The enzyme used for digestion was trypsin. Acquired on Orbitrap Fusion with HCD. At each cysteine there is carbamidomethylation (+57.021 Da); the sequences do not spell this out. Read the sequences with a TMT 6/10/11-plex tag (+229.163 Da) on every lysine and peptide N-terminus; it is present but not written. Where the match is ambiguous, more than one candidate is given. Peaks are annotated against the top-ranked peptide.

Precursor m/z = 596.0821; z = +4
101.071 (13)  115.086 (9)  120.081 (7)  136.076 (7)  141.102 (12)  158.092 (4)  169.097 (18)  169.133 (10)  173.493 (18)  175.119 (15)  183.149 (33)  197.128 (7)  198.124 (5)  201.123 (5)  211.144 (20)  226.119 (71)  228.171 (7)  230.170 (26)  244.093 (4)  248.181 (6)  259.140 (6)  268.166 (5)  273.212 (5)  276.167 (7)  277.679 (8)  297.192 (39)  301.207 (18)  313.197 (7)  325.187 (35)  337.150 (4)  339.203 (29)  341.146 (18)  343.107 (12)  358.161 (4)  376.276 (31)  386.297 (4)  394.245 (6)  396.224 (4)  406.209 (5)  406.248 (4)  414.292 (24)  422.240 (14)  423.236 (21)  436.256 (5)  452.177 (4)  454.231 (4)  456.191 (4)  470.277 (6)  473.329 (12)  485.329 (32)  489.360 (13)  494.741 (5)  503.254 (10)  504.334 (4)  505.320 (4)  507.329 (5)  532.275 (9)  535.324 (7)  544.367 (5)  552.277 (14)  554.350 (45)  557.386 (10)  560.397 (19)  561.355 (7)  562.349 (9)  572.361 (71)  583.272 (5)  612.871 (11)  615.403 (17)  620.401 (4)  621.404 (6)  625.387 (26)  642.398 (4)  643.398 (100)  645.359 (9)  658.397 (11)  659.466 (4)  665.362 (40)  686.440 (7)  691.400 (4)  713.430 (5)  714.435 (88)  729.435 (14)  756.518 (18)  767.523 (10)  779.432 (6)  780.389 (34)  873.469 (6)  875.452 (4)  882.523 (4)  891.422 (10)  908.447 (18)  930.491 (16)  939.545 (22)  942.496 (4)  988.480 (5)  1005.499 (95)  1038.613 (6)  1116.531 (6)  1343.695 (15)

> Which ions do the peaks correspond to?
{"175.119": "y1+ +R", "276.167": "y2+ +T", "423.236": "y3+ +F", "552.277": "y4+ +E", "665.362": "y5+ +L", "780.389": "y6+ +D", "908.447": "y7+ +Q", "1005.499": "y8+ +P", "503.254": "y8++", "1343.695": "y11+ +PLQ", "301.207": "b1+ +A", "414.292": "b2+ +L", "485.329": "b3+ +A", "572.361": "b4+ +S", "643.398": "b5+ +A", "714.435": "b6+ +A", "882.523": "b8+ +PA", "939.545": "b9+ +G", "1038.613": "b10+ +V", "158.092": "y1-NH3+", "259.140": "y2-NH3+", "406.209": "y3-NH3+", "891.422": "y7-NH3+", "988.480": "y8-NH3+", "494.741": "y8-NH3++", "1116.531": "y9-NH3+", "554.350": "b4-H2O+", "625.387": "b5-H2O+", "273.212": "a1+", "386.297": "a2+", "544.367": "a4+", "615.403": "a5+", "686.440": "a6+", "141.102": "internal AP-CO", "169.097": "internal AP", "169.133": "internal VP-CO", "183.149": "internal PL-CO", "197.128": "internal VP", "198.124": "internal QP-CO", "211.144": "internal PL", "226.119": "internal QP", "244.093": "internal QD", "325.187": "internal PAGV", "339.203": "internal PLQ", "341.146": "internal PQD", "358.161": "internal DLE", "422.240": "internal PAGVP", "436.256": "internal PLQP", "454.231": "internal PQDL", "535.324": "internal PAGVPL", "583.272": "internal PQDLE", "101.071": "immonium Q", "120.081": "immonium F", "230.170": "intact tag"}

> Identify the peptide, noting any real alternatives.
ALASAAPAGVPLQPQDLEFTR, 99%